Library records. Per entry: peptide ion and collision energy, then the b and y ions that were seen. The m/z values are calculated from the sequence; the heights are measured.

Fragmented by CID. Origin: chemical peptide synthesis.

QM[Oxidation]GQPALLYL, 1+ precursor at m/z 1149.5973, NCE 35
333.123	2	b3
408.249	1	y3
461.181	6	b4
521.333	2	y4
558.234	24	b5
592.370	1	y5
629.271	6	b6
689.423	83	y6
742.355	29	b7
817.482	2	y7
855.439	88	b8
874.503	5	y8
1018.503	100	b9
1021.539	2	y9

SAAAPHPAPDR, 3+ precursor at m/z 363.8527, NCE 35
159.076	9	b2
175.119	1	y1
194.103	1	y3²⁺
230.114	2	b3
268.135	1	b6²⁺
278.148	2	y5²⁺
290.146	1	y2
301.151	2	b4
316.661	1	b7²⁺
346.677	2	y6²⁺
352.180	1	b8²⁺
387.199	1	y3
395.204	11	y7²⁺
400.706	1	b9²⁺
430.722	8	y8²⁺
458.220	1	b10²⁺
458.236	1	y4
466.241	100	y9²⁺
501.759	3	y10²⁺
535.262	1	b6
555.289	2	y5
692.347	1	y6
703.352	1	b8
789.400	1	y7

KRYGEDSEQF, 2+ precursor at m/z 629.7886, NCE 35
285.203	7	b2
294.145	19	y2
317.669	1	b5²⁺
375.182	2	b6²⁺
418.698	1	b7²⁺
423.187	1	y3
448.267	3	b3
483.220	13	b8²⁺
505.288	3	b4
510.219	12	y4
547.249	100	b9²⁺
634.331	3	b5
749.358	75	b6
754.289	1	y6
811.310	1	y7
836.390	6	b7
965.432	46	b8
974.374	8	y8
1093.491	5	b9
1130.475	9	y9

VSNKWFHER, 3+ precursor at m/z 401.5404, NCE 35
175.119	6	y1
187.108	4	b2
215.126	1	b4²⁺
221.114	4	y3²⁺
294.648	3	y4²⁺
301.151	1	b3
304.162	5	y2
308.166	1	b5²⁺
381.700	1	b6²⁺
387.688	4	y5²⁺
429.246	1	b4
441.220	8	y3
450.230	2	b7²⁺
451.735	4	y6²⁺
508.757	27	y7²⁺
552.273	100	y8²⁺
588.289	5	y4
615.325	1	b5
762.393	1	b6
774.368	5	y5
902.463	1	y6

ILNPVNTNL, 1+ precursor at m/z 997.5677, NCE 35
341.218	2	b3
347.193	1	y3
438.271	1	b4
461.235	3	y4
537.340	14	b5
560.304	1	y5
651.382	17	b6
657.357	100	y6
752.430	23	b7
771.400	35	y7
866.473	24	b8
884.484	5	y8

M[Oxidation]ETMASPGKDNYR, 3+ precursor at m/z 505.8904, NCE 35
175.119	1	y1
277.085	15	b2
284.130	1	y4²⁺
338.182	1	y2
348.177	1	y5²⁺
376.688	1	y6²⁺
378.133	4	b3
425.214	45	y7²⁺
452.225	6	y3
468.730	20	y8²⁺
475.210	1	b9²⁺
504.249	1	y9²⁺
509.173	1	b4
532.723	1	b10²⁺
567.252	5	y4
569.769	38	y10²⁺
580.211	2	b5
620.293	100	y11²⁺
667.243	2	b6
671.276	1	b12²⁺
684.814	17	y12²⁺
695.347	1	y5
752.369	2	y6
764.295	1	b7
821.317	1	b8
849.421	2	y7
936.453	1	y8
1007.490	1	y9
1138.531	1	y10

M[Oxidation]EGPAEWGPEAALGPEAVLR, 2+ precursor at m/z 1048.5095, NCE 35
334.107	1	b3
387.271	2	y3
431.159	1	b4
458.309	4	y4
502.197	3	b5
563.317	1	y11²⁺
587.351	1	y5
631.239	8	b6
640.354	1	y13²⁺
684.404	21	y6
733.394	2	y14²⁺
741.425	73	y7
797.915	1	y15²⁺
817.319	16	b7
833.433	1	y16²⁺
854.509	33	y8
874.340	9	b8
881.960	17	y17²⁺
910.471	35	y18²⁺
925.547	31	y9
971.393	1	b9
974.992	2	y19²⁺
996.584	14	y10
1100.435	4	b10
1125.626	2	y11
1171.472	10	b11
1222.679	49	y12
1242.510	10	b12
1279.700	100	y13
1355.594	24	b13
1412.615	8	b14
1465.780	53	y14
1509.668	1	b15
1594.822	14	y15
1638.710	1	b16
1665.859	1	y16
1709.748	2	b17
1762.912	3	y17
1808.816	3	b18
1819.934	1	y18
1921.900	4	b19
1948.976	1	y19

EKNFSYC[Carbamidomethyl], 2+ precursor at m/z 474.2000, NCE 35
179.048	100	y1
258.145	2	b2
260.132	1	b4²⁺
342.112	61	y2
372.188	1	b3
385.179	9	b6²⁺
409.679	1	y6²⁺
429.144	64	y3
519.256	6	b4
576.212	12	y4
606.288	5	b5
690.255	29	y5
769.352	17	b6
818.350	1	y6

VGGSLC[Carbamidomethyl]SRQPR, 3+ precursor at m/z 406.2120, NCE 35
157.097	5	b2
175.119	1	y1
214.119	1	b3
272.172	1	y2
278.669	1	y4²⁺
301.151	1	b4
322.185	2	y5²⁺
400.230	43	y3
402.201	1	y6²⁺
409.203	1	b8²⁺
414.235	1	b5
458.743	3	y7²⁺
502.259	4	y8²⁺
530.769	36	y9²⁺
556.331	1	y4
559.280	100	y10²⁺
574.265	1	b6
643.363	1	y5
661.297	1	b7

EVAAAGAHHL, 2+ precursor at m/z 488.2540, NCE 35
229.118	10	b2
267.643	1	y5²⁺
269.161	7	y2
300.155	11	b3
303.161	2	y6²⁺
338.680	7	y7²⁺
354.177	7	b8²⁺
371.193	17	b4
374.198	58	y8²⁺
406.220	29	y3
422.707	100	b9²⁺
423.733	71	y9²⁺
442.230	34	b5
477.257	17	y4
534.278	77	y5
570.288	7	b7
605.315	53	y6
676.353	29	y7
707.347	1	b8
747.390	90	y8
844.406	9	b9
846.458	3	y9

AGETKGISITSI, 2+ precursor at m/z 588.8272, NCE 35
219.134	21	y2
258.108	7	b3
320.182	38	y3
329.182	1	b7²⁺
359.156	5	b4
409.753	1	y8²⁺
429.240	2	b9²⁺
433.266	6	y4
460.277	1	y9²⁺
479.764	16	b10²⁺
487.251	12	b5
520.298	56	y5
523.280	27	b11²⁺
524.798	8	y10²⁺
544.273	5	b6
553.309	6	y11²⁺
633.382	2	y6
657.357	100	b7
690.403	15	y7
744.389	16	b8
818.498	8	y8
857.473	92	b9
919.546	11	y9
958.520	57	b10
1045.552	8	b11
1048.589	1	y10
1105.610	1	y11

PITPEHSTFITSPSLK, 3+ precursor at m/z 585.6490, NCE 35
211.144	7	b2
260.197	1	y2
266.160	1	y5²⁺
312.192	6	b3
316.684	1	y6²⁺
338.177	5	b6²⁺
347.229	1	y3
381.693	4	b7²⁺
409.245	1	b4
432.217	4	b8²⁺
444.282	4	y4
446.761	2	y8²⁺
497.284	12	y9²⁺
505.751	7	b9²⁺
531.314	8	y5
538.287	2	b5
540.800	1	y10²⁺
562.293	8	b10²⁺
609.330	4	y11²⁺
612.817	2	b11²⁺
632.361	27	y6
656.333	3	b12²⁺
673.851	1	y12²⁺
675.346	2	b6
704.859	2	b13²⁺
722.378	25	y13²⁺
745.445	17	y7
748.375	2	b14²⁺
762.378	1	b7
772.901	100	y14²⁺
804.917	1	b15²⁺
829.443	8	y15²⁺
863.426	1	b8
892.514	12	y8
993.562	6	y9
1010.494	2	b9
1080.594	4	y10
1123.578	1	b10
1217.652	1	y11
1311.658	1	b12
1346.695	1	y12
1443.748	1	y13